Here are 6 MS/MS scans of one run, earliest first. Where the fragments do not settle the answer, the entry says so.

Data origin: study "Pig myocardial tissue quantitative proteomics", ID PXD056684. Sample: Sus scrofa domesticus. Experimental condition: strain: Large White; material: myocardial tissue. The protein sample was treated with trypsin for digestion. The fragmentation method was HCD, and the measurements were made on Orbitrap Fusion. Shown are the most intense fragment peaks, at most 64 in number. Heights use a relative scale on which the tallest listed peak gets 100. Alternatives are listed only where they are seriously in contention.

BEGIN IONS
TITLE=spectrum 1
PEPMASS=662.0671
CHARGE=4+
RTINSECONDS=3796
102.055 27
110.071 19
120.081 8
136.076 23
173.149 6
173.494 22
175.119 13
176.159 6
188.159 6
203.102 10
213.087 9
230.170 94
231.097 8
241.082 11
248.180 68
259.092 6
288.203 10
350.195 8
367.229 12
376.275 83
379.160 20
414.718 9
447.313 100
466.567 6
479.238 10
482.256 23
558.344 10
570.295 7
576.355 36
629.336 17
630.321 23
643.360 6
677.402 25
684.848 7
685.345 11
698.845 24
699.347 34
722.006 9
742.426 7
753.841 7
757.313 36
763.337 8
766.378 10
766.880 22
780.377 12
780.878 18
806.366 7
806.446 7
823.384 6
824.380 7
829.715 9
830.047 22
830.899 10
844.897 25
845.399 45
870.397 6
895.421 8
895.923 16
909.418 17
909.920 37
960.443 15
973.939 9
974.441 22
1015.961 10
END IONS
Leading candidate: [TMT6plex]-HDC[Carbamidomethyl]DLLREQYEEETEAK[TMT6plex] and a sodium ion in place of a proton (+21.982 Da), position not fixed by the fragments - probable
Ions assigned:
m/z 102.06: imm(E)
m/z 110.07: imm(H)
m/z 136.08: imm(Y)
m/z 203.10: ET-CO internal
m/z 213.09: ET-H2O internal
m/z 230.17: tag ion
m/z 231.10: ET internal
m/z 241.08: EE-H2O internal
m/z 259.09: EE internal
m/z 350.20: y4²⁺
m/z 367.23: b1
m/z 376.28: y1
m/z 379.16: b4²⁺
m/z 414.72: y5²⁺
m/z 447.31: y2
m/z 479.24: y6²⁺
m/z 482.26: b2
m/z 570.30: b7²⁺
m/z 630.32: y13³⁺
m/z 698.85: b9²⁺
m/z 699.35: b9²⁺+i
m/z 722.01: y15³⁺
m/z 753.84: y10²⁺
m/z 757.31: b4
m/z 780.38: b10²⁺
m/z 780.88: b10²⁺+i
m/z 823.38: y11-NH3²⁺
m/z 844.90: b11²⁺
m/z 845.40: b11²⁺+i
m/z 870.40: b5
m/z 909.42: b12²⁺
m/z 973.94: b13²⁺
m/z 1015.96: b14-NH3²⁺

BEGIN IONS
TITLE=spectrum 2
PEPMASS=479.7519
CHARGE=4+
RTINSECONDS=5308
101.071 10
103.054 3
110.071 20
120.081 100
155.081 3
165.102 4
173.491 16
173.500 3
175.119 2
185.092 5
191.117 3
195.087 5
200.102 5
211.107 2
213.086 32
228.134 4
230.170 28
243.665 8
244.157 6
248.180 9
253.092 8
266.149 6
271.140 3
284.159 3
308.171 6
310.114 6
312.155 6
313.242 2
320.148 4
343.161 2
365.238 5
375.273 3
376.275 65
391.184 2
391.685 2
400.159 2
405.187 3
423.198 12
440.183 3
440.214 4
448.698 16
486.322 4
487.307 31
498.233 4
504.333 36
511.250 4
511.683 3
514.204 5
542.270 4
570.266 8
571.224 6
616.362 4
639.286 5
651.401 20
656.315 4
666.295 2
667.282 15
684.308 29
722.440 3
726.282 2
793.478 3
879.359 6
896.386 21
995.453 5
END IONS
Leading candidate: LGHDFNPDVQAAFQK[TMT6plex] - secure
Modifications: a TMT 6/10/11-plex tag on K15
Bond coverage: 12 of 14
Ions assigned:
m/z 101.07: imm(Q)
m/z 110.07: imm(H)
m/z 120.08: imm(F)
m/z 185.09: PD-CO internal
m/z 195.09: GH internal
m/z 200.10: QA internal
m/z 213.09: PD internal
m/z 228.13: VQ internal
m/z 230.17: tag ion
m/z 244.16: y2-NH3²⁺
m/z 253.09: HD internal
m/z 271.14: QAA internal
m/z 308.17: b3
m/z 310.11: GHD internal
m/z 312.16: PDV internal
m/z 343.16: DVQ internal
m/z 376.28: y1
m/z 391.18: b7²⁺
m/z 400.16: HDF internal
m/z 405.19: b4-H2O
m/z 423.20: b4
m/z 440.18: b8-NH3²⁺
m/z 440.21: PDVQ internal
m/z 448.70: b8²⁺
m/z 486.32: y2-H2O
m/z 487.31: y2-NH3
m/z 498.23: b9²⁺
m/z 504.33: y2
m/z 511.25: PDVQA internal
m/z 514.20: HDFN internal
m/z 542.27: a5
m/z 570.27: b5
m/z 651.40: y3
m/z 656.32: a6
m/z 666.30: b6-H2O
m/z 667.28: b6-NH3
m/z 684.31: b6
m/z 722.44: y4
m/z 793.48: y5
m/z 879.36: b8-NH3
m/z 896.39: b8
m/z 995.45: b9

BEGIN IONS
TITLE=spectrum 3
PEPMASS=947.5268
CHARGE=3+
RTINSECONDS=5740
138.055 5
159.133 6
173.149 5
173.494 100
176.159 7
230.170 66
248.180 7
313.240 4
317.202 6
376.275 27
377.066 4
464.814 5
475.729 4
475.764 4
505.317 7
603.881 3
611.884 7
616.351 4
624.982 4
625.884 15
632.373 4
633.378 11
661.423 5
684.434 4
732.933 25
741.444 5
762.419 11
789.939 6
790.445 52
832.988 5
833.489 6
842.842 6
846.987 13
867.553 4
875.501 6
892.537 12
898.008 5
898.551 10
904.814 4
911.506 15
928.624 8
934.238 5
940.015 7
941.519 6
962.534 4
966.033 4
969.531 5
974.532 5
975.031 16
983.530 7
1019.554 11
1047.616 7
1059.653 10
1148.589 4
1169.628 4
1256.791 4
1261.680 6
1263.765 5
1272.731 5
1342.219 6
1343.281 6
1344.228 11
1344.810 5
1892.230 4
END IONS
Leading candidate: [TMT6plex]-VK[TMT6plex]LEQH[Carbamidomethyl]VDDLEGSLEQEK[TMT6plex] - favoured
Ions assigned:
m/z 230.17: tag ion
m/z 376.28: y1
m/z 464.81: b4²⁺
m/z 505.32: y2
m/z 616.35: y3-NH3
m/z 625.88: b6²⁺
m/z 633.38: y3
m/z 732.93: b8²⁺
m/z 762.42: y4
m/z 790.45: b9²⁺
m/z 846.99: b10²⁺
m/z 875.50: y5
m/z 911.51: b11²⁺
m/z 928.62: b4
m/z 940.02: b12²⁺
m/z 941.52: precursor-H2O³⁺
m/z 962.53: y6
m/z 974.53: b13-H2O²⁺
m/z 983.53: b13²⁺
m/z 1019.55: y7
m/z 1148.59: y8
m/z 1261.68: y9

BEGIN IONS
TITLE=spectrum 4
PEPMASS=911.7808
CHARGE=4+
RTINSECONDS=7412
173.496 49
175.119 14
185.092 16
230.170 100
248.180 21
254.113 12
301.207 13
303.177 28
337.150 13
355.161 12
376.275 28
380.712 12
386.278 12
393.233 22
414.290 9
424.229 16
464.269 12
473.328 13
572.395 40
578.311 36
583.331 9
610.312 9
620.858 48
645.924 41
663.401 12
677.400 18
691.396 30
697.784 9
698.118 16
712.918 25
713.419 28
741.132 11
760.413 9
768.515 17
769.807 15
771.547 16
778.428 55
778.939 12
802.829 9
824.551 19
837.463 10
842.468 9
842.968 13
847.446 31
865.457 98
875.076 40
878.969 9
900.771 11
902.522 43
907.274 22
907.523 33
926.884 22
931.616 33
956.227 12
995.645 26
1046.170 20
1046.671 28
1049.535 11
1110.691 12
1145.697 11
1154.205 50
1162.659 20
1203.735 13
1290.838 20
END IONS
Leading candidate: [TMT6plex]-YANLSSPSSTVSETQLTK[TMT6plex]PGVIRPVPVK[TMT6plex] picked at isotope +1 - secure
Modifications: a TMT 6/10/11-plex tag on the N-terminus, a TMT 6/10/11-plex tag on K18 and a TMT 6/10/11-plex tag on K28
Bond coverage: 19 of 27
Organism: Sus scrofa
Ions assigned:
m/z 185.09: SP internal
m/z 230.17: tag ion
m/z 376.28: y1
m/z 393.23: b1
m/z 464.27: b2
m/z 572.40: y3
m/z 578.31: b3
m/z 645.92: y10²⁺
m/z 663.40: a4
m/z 691.40: b4
m/z 697.78: y15³⁺
m/z 698.12: y15³⁺+i
m/z 760.41: b5-H2O
m/z 768.52: y5
m/z 769.81: y17³⁺
m/z 778.43: b5
m/z 802.83: y18³⁺
m/z 824.55: y11²⁺
m/z 837.46: a6
m/z 847.45: b6-H2O
m/z 865.46: b6
m/z 875.08: y12²⁺
m/z 907.27: precursor-NH3⁴⁺
m/z 907.52: precursor-NH3⁴⁺+i
m/z 926.88: y22³⁺
m/z 931.62: y13²⁺
m/z 995.65: y14²⁺
m/z 1046.17: y15²⁺
m/z 1046.67: y15²⁺+i
m/z 1049.54: b8
m/z 1110.69: y16²⁺
m/z 1145.70: y17-NH3²⁺
m/z 1154.21: y17²⁺
m/z 1203.74: y18²⁺
m/z 1290.84: y10

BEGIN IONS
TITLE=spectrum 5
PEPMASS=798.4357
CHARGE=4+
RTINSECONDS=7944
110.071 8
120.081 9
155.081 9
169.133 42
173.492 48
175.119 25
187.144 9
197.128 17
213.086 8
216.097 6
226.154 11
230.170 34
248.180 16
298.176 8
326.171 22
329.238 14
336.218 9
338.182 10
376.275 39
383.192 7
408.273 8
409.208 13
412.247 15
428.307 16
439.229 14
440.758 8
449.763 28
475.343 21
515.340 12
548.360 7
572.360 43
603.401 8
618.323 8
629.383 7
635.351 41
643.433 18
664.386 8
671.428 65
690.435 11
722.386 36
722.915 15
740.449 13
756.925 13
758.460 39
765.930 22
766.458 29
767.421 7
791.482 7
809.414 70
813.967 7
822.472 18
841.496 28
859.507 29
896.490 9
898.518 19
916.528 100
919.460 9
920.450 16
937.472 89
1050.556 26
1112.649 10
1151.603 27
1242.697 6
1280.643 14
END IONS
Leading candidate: [TMT6plex]-LK[TMT6plex]DLNSQADSLM[Oxidation]TSSAFDTSQVK[TMT6plex] picked at isotope +1 - probable
Modifications: a TMT 6/10/11-plex tag on the N-terminus, a TMT 6/10/11-plex tag on K2, oxidation on M12 and a TMT 6/10/11-plex tag on K23
Bond coverage: 9 of 22
Organism: Sus scrofa
Ions assigned:
m/z 120.08: imm(F)
m/z 230.17: tag ion
m/z 376.28: y1
m/z 408.27: b3²⁺
m/z 475.34: y2
m/z 603.40: y3
m/z 629.38: b7²⁺
m/z 690.44: y4
m/z 756.93: b10-H2O²⁺
m/z 765.93: b10²⁺
m/z 791.48: y5
m/z 822.47: b11²⁺

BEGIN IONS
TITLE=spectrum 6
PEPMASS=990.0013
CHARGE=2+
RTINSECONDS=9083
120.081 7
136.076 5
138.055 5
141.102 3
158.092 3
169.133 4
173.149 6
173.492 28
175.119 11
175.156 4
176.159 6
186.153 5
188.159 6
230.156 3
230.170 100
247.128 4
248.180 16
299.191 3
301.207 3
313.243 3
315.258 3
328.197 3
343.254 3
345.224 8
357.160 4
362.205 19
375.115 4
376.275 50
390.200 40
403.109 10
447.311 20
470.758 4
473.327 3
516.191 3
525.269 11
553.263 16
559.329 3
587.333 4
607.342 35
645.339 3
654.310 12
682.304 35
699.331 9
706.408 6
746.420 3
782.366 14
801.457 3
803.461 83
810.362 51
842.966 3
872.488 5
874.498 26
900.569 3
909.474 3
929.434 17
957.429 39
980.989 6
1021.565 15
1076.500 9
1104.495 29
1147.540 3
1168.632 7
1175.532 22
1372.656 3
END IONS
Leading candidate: [TMT6plex]-C[Carbamidomethyl]YEQFFAPVC[Carbamidomethyl]AK[TMT6plex] picked at isotope +1 - secure
Modifications: a TMT 6/10/11-plex tag on the N-terminus, carbamidomethylation on C1, carbamidomethylation on C10 and a TMT 6/10/11-plex tag on K12
Bond coverage: 11 of 11
Ions assigned:
m/z 120.08: imm(F)
m/z 136.08: imm(Y)
m/z 230.17: tag ion
m/z 357.16: PVC[Carbamidomethyl] internal
m/z 362.21: a1
m/z 376.28: y1
m/z 390.20: b1
m/z 447.31: y2
m/z 525.27: a2
m/z 553.26: b2
m/z 607.34: y3
m/z 654.31: a3
m/z 682.30: b3
m/z 706.41: y4
m/z 782.37: a4
m/z 803.46: y5
m/z 810.36: b4
m/z 874.50: y6
m/z 929.43: a5
m/z 957.43: b5
m/z 980.99: precursor-NH3²⁺
m/z 1021.57: y7
m/z 1076.50: a6
m/z 1104.50: b6
m/z 1147.54: a7
m/z 1168.63: y8
m/z 1175.53: b7